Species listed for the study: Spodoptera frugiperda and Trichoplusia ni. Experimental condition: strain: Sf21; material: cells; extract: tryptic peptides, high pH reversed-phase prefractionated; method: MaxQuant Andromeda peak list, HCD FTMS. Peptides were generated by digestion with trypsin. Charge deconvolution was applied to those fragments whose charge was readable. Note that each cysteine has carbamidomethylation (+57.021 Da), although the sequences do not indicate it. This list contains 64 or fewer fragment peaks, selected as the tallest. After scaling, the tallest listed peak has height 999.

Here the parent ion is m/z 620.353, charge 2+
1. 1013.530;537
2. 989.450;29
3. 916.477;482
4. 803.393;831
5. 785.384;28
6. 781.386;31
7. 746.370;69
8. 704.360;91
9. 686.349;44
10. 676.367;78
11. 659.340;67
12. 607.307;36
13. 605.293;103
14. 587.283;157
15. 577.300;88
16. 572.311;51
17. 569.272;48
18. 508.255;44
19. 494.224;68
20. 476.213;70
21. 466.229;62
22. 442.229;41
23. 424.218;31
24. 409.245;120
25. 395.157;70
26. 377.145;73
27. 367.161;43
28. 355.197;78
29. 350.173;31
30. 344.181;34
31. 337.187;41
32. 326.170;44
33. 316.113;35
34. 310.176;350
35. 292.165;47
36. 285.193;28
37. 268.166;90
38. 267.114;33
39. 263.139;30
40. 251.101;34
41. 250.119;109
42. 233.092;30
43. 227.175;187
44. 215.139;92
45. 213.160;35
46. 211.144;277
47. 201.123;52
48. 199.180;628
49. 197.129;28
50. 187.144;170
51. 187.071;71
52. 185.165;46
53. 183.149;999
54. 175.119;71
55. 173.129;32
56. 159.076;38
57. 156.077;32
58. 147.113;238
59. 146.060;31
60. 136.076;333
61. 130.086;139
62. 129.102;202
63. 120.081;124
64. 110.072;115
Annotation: 147.113 is y1+ +K, 310.176 is y2+ +Y, 409.245 is y3+ +V, 572.311 is y4+ +Y, 659.340 is y5+ +S, 746.370 is y6+ +S, 803.393 is y7+ +G, 916.477 is y8+ +L, 1013.530 is y9+ +P, 227.175 is b2+ +IL, 129.102 is y1-H2O+, 130.086 is y1-NH3+, 292.165 is y2-H2O+, 785.384 is y7-H2O+, 199.180 is a2+, 183.149 is internal-LP-CO, 211.144 is internal-LP, 233.092 is internal-SY-H2O, 251.101 is internal-SY, 263.139 is internal-YV, 268.166 is internal-PLG, 350.173 is internal-SYV, 355.197 is internal-PLGS, 395.157 is internal-GSSY, 442.229 is internal-PLGSS, 605.293 is internal-PLGSSY, 136.076 is immonium Y
Putative IDs: {"ILPLGSSYVYK": 0.99}
Chemical formula: C60H94N12O16
Calculated mass: 1238.6911 Da
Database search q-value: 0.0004
Order not shown by the fragments: none